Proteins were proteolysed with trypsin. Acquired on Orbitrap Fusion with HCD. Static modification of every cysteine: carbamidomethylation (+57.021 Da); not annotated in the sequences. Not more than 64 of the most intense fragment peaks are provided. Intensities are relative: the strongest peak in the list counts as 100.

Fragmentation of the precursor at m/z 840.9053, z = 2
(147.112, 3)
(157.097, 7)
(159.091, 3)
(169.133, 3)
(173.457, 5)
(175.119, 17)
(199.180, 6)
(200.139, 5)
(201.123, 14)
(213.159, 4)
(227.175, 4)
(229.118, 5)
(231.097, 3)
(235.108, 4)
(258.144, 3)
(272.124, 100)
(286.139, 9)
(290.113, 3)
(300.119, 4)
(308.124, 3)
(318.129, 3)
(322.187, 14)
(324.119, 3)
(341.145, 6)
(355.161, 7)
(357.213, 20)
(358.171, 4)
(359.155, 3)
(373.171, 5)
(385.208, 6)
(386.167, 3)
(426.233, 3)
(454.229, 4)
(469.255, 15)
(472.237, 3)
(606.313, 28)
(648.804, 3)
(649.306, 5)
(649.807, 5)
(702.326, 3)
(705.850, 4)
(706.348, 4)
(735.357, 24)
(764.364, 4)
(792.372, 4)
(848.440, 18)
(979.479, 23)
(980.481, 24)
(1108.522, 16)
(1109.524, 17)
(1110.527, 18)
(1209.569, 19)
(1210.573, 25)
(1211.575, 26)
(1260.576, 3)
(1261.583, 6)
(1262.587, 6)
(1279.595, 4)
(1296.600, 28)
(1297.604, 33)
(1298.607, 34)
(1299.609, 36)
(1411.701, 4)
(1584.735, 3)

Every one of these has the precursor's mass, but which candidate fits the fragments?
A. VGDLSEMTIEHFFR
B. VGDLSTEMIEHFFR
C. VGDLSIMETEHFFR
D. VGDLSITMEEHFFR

(B)

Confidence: 0.99
Identified fragments: b2+ 157.097; y1+ 175.119; internal-LS 201.123; internal-DL 229.118; internal-TE 231.097; b3+ 272.124; internal-GDL 286.139; internal-STE-H2O 300.119; internal-STE 318.129; y2+ 322.187; a4+ 357.213; internal-GDLS 373.171; b4+ 385.208; b5-H2O+ 454.229; y3+ 469.255; b5+ 472.237; y4+ 606.313; y10++ 648.804; b7+ 702.326; y5+ 735.357; y6+ 848.440; y7+ 979.479; y7+ 13C 980.481; y8+ 1108.522; y8+ 13C 1109.524; y8+ 13C2 1110.527; y9+ 1209.569; y9+ 13C 1210.573; y9+ 13C2 1211.575; y10+ 1296.600; y10+ 13C 1297.604; y10+ 13C2 1298.607; y10+ 13C3 1299.609